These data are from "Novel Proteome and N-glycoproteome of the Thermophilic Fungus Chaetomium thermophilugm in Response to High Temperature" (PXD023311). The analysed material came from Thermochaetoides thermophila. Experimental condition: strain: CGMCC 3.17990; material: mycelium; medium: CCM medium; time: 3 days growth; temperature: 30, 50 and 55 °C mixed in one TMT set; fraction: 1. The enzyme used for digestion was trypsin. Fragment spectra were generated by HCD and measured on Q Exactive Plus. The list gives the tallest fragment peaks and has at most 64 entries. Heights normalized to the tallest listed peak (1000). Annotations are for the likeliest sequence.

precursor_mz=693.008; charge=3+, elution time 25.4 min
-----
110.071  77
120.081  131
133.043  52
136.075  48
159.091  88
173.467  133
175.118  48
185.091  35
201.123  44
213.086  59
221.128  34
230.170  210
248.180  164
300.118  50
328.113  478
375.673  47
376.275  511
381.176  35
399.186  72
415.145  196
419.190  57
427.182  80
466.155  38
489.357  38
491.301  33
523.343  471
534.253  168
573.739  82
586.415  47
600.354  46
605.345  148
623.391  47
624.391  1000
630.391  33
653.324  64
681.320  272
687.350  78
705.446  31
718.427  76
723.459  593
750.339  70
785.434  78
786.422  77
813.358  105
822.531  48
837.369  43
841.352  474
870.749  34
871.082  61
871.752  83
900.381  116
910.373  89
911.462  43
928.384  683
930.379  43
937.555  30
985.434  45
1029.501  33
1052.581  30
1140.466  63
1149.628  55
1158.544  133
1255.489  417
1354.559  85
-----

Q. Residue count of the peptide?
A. Residues: 14.

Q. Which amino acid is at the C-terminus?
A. K (lysine).

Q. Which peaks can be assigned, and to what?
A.
376.275 → y1 +K[+229.1629]
523.343 → y2 +F
624.391 → y3 +T
723.459 → y4 +V
822.531 → y5 +V
937.555 → y6 +D
1052.581 → y7 +D
1149.628 → y8 +P
534.253 → b3 +[+229.1629]-C[+57.0215]GS
681.320 → b4 +F
841.352 → b5 +C[+57.0215]
928.384 → b6 +S
1140.466 → b8 +PD
1255.489 → b9 +D
1354.559 → b10 +V
705.446 → y4-H2O
910.373 → b6-H2O
653.324 → a4
813.358 → a5
185.091 → int. SP
201.123 → int. VT
213.086 → int. PD
300.118 → int. SPD
328.113 → int. PDD
415.145 → int. SPDD
427.182 → int. PDDV
120.081 → imm(F)
133.043 → imm(C(cam))
230.170 → intact tag

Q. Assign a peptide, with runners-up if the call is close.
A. [+229.1629]-C[+57.0215]GSFC[+57.0215]SPDDVVTFK[+229.1629]
Confidence: 0.99

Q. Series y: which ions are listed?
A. y1, y2, y3, y4, y5, y6, y7 and y8.